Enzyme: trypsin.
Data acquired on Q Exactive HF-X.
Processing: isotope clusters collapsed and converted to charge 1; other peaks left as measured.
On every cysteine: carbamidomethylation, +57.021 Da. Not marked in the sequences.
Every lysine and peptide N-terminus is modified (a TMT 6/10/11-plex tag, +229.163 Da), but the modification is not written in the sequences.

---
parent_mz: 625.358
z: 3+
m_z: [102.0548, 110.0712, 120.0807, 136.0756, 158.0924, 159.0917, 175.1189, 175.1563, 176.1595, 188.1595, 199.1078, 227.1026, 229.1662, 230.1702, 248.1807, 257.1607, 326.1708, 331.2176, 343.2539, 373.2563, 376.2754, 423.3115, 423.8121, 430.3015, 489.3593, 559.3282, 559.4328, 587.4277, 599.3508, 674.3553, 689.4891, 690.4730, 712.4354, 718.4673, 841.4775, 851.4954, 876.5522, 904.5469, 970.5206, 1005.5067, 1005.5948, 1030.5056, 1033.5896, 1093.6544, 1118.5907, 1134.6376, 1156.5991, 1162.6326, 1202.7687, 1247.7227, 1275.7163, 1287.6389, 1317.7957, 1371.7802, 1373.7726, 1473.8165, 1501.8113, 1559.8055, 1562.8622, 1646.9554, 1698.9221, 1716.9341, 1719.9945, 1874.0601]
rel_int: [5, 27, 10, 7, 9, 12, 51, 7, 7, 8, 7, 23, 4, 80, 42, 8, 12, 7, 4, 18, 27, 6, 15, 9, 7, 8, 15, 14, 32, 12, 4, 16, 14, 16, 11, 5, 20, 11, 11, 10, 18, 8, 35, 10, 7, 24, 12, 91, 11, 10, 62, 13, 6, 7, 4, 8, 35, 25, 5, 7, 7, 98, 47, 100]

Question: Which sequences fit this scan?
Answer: KMWEELPEVVR 0.99

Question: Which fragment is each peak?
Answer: 102.0548: immonium E | 158.0924: y1-NH3+ | 159.0917: immonium W | 175.1189: y1+ | 199.1078: internal PE-CO | 227.1026: internal PE | 230.1702: intact tag | 257.1607: y2-NH3+ | 326.1708: internal PEV | 373.2563: y3+ | 559.4328: a1+ | 587.4277: b1+ | 599.3508: y5+ | 690.4730: a2+ | 712.4354: y6+ | 718.4673: b2+ | 841.4775: y7+ | 876.5522: a3+ | 904.5469: b3+ | 970.5206: y8+ | 1005.5948: a4+ | 1033.5896: b4+ | 1134.6376: a5+ | 1156.5991: y9+ | 1162.6326: b5+ | 1247.7227: a6+ | 1275.7163: b6+ | 1287.6389: y10+ | 1473.8165: a8+ | 1501.8113: b8+ | 1874.0601: parent+

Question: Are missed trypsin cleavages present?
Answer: Yes, 1; the enzyme did not cut after K1.